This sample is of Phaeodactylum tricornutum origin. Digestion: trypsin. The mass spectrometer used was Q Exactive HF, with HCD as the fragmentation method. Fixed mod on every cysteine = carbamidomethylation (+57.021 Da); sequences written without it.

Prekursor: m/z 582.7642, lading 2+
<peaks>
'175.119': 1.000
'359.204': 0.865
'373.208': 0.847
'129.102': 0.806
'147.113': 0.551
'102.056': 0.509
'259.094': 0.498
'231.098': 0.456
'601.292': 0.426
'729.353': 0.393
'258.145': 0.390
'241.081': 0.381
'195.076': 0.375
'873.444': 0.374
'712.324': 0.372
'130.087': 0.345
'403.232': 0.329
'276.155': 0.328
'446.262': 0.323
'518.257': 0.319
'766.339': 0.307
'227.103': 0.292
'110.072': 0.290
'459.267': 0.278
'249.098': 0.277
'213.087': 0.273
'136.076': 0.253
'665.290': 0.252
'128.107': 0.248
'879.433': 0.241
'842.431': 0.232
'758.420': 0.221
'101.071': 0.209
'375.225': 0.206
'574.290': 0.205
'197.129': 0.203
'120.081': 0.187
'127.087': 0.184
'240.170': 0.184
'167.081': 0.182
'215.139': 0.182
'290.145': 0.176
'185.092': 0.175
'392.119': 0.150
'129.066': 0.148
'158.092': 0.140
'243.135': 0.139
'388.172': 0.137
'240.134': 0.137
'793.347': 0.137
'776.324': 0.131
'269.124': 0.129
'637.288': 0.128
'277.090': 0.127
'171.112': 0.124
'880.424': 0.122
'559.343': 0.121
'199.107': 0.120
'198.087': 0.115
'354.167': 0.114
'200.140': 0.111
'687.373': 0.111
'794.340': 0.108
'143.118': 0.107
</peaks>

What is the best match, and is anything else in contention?
EEIQM(ox)DLDR
Confidence: 0.99

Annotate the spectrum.
175.119 -> y1, 102.056 -> a1, 259.094 -> b2, 231.098 -> a2, 601.292 -> y5-CH4SO, 729.353 -> y6-CH4SO, 241.081 -> b2-H2O, 403.232 -> y3, 518.257 -> y4, 665.290 -> y5, 842.431 -> y7-CH4SO, 101.071 -> immonium Q, 290.145 -> y2, 158.092 -> y1-NH3, 388.172 -> y6-H2O 2+, 793.347 -> y6, 776.324 -> y6-NH3, 354.167 -> b3-H2O

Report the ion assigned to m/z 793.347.
The ion y6 gives the peak at m/z 793.347; it corresponds to the last 6 residues (QMDLDR), charge 1+.

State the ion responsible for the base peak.
Ion y1 is the peak at m/z 175.119: the last residue (R), charge 1+.

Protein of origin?
Chorismate synthase (PTTT1_LOCUS28382, A0A8J9X4I6), residues 63 to 71.